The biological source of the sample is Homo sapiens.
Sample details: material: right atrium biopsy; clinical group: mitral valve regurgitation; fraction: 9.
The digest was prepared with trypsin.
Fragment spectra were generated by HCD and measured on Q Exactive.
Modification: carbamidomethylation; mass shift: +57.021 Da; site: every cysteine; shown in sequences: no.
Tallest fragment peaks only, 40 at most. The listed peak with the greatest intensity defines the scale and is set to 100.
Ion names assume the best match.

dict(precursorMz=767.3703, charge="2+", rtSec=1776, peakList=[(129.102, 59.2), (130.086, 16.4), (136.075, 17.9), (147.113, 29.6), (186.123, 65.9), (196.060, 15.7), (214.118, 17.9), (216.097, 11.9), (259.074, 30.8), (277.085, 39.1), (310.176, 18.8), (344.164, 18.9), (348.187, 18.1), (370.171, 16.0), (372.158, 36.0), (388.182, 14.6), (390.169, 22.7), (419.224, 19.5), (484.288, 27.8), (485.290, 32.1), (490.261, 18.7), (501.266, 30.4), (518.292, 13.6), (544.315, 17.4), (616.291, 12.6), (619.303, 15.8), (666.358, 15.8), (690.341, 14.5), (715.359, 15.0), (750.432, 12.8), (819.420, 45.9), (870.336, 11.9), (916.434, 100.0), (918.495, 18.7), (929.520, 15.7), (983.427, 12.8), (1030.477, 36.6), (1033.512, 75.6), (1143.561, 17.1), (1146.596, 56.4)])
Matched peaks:
- 147.113: y1 +K
- 310.176: y2 +Y
- 929.520: y8
- 216.097: b2 +TN
- 870.336: b7
- 983.427: b8 +L
- 129.102: y1-H2O
- 130.086: y1-NH3
- 136.075: Y immonium
Proposed sequence: TNEQ[Deamidated]MHQLVAAYK
Est. probability: 0.60
Other candidates: TN[Deamidated]EQMHQLVAAYK, 0.05
Measured neutral mass: 1532.726 Da